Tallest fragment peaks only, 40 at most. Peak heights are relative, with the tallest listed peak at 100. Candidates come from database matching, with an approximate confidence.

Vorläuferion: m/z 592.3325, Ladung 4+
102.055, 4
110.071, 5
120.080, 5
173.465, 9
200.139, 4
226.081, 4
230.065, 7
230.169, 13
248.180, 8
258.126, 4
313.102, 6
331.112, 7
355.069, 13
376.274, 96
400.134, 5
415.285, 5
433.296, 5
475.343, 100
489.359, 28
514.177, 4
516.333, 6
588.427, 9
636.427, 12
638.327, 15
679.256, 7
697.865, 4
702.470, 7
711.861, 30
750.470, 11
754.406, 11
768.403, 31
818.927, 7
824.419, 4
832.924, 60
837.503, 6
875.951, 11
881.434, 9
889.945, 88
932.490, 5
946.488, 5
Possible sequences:
1) [TMT6plex]-KGTTSANDRDFLENIVK[TMT6plex] (confidence 0.55)
2) K[TMT6plex]GTTSANDRDFLENIVK[TMT6plex] (confidence 0.40)
Too few site-determining ions to place the modification firmly.
Protein: Band 7 domain-containing protein (CTHT_0019930, G0S372); Protein's organism: Chaetomium thermophilum
Annotated peaks for the first candidate: y2 (475.343), y1 (376.274), b14++ (889.945), b13++ (832.924), b12++ (768.403), b11++ (711.861), b10++ (638.327), tag ion (230.169), b14-NH3++ (881.434), y3 (588.427), y4 (702.470), b3 (516.333), b2 (415.285), imm(F) (120.080), b15++ (946.488), imm(E) (102.055)

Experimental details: Derived from Thermochaetoides thermophila. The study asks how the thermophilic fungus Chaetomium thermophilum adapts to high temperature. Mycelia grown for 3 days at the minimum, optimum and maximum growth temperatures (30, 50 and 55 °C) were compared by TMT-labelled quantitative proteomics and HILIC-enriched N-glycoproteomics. Experimental condition: strain: CGMCC 3.17990; material: mycelium; medium: CCM medium; time: 3 days growth; temperature: 30, 50 and 55 °C mixed in one TMT set; fraction: 1. Digestion enzyme: trypsin. Tandem mass spectra were obtained on Q Exactive Plus by means of HCD fragmentation.